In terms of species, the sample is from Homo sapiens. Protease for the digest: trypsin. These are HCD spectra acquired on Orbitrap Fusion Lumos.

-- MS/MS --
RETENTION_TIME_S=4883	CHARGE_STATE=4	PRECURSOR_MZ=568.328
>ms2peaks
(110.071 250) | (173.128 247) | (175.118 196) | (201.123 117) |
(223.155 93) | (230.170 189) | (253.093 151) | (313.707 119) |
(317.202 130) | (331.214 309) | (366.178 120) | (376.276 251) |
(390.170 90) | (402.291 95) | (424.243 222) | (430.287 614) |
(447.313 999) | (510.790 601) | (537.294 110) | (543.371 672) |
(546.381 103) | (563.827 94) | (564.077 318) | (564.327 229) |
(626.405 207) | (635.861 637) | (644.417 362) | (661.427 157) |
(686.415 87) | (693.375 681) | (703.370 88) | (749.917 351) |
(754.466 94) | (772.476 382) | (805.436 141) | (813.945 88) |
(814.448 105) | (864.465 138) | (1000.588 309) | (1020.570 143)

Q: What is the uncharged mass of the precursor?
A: The calculation (m/z − 1.00728) × 4 returns 2269.283 Da.

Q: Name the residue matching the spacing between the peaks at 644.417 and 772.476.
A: For a gap of 128.059, the match is glutamine (Q), with residue mass 128.059.

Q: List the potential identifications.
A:
#1 (+229.16)-SILTQIDHILMDK(+229.16)ER - 0.99

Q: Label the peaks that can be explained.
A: immonium H at 110.071; y1+ at 175.118; cleaved tag at 230.170; internal DH at 253.093; b1+ at 317.202; y3++ at 331.214; internal IDH at 366.178; a2+ at 402.291; y8+++ at 424.243; b2+ at 430.287; y6++ at 510.790; b3+ at 543.371; prec-H2O++++ at 563.827; prec-NH3++++ at 564.077; prec-NH3++++ M+1 at 564.327; b4-H2O+ at 626.405; y8++ at 635.861; b4+ at 644.417; y9++ at 693.375; y10++ at 749.917; b5-H2O+ at 754.466; b5+ at 772.476; y11++ at 813.945; y11++ M+1 at 814.448; y12++ at 864.465; b7+ at 1000.588; y6+ at 1020.570

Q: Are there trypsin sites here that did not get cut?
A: 1 skipped, after K13.